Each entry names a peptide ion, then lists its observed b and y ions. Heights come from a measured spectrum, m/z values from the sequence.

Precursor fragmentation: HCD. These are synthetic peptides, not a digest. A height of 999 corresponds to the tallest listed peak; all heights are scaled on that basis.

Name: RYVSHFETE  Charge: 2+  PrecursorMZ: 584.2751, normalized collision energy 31
(460.2247 999) (b7(2+))
(643.3311 579) (b5)
(322.1692 430) (b5(2+))
(395.7034 360) (b6(2+))
(510.7485 290) (b8(2+))
(249.1081 270) (y2)
(790.3995 160) (b6)
(919.4421 140) (b7)
(148.0604 100) (y1)
(506.2722 100) (b4)
(419.2401 60) (b3)
(525.2191 30) (y4)
(662.2780 20) (y5)
(749.3101 20) (y6)

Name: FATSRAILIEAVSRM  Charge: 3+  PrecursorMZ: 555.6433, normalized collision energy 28
(692.3396 999) (y6)
(860.4988 809) (b8)
(563.2936 789) (b5)
(723.9085 669) (y13(2+))
(492.2599 490) (y4)
(393.1915 410) (y3)
(747.4148 410) (b7)
(805.4236 270) (y7)
(759.4271 250) (y14(2+))
(973.5829 220) (b9)
(430.7531 210) (b8(2+))
(219.1128 160) (b2)
(551.8181 150) (y10(2+))
(150.0583 140) (y1)
(918.5077 120) (y8)
(374.2110 110) (b7(2+))
(634.3307 110) (b6)
(758.4357 110) (b14(2+))
(403.2155 100) (y7(2+))
(306.1594 90) (y2)
(673.3846 70) (y12(2+))
(1102.6255 70) (b10)
(487.2951 60) (b9(2+))
(317.6690 50) (b6(2+))
(282.1505 40) (b5(2+))

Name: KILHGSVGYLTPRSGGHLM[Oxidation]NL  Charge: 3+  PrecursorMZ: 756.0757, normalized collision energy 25
(880.9814 999) (b17(2+))
(956.4783 877) (y18(2+))
(937.5234 755) (b18(2+))
(887.9489 734) (y17(2+))
(393.1802 551) (y3)
(492.3293 489) (b4)
(355.2704 245) (b3)
(585.3375 245) (b11(2+))
(1097.5520 224) (y10)
(1011.0411 204) (b19(2+))
(1013.0204 204) (y19(2+))
(506.2643 184) (y4)
(246.1448 163) (y2)
(478.2716 163) (b9(2+))
(859.4382 163) (y16(2+))
(549.2797 143) (y10(2+))
(812.4519 143) (b16(2+))
(599.8035 122) (y11(2+))
(766.3879 122) (y14(2+))
(242.1863 102) (b2)
(534.8137 102) (b10(2+))
(815.9221 102) (y15(2+))
(1069.5624 102) (y20(2+))
(1169.6677 82) (b11)
(1198.5997 82) (y11)
(549.3508 61) (b5)
(643.3232 61) (y5)
(656.3455 61) (y12(2+))
(132.1019 41) (y1)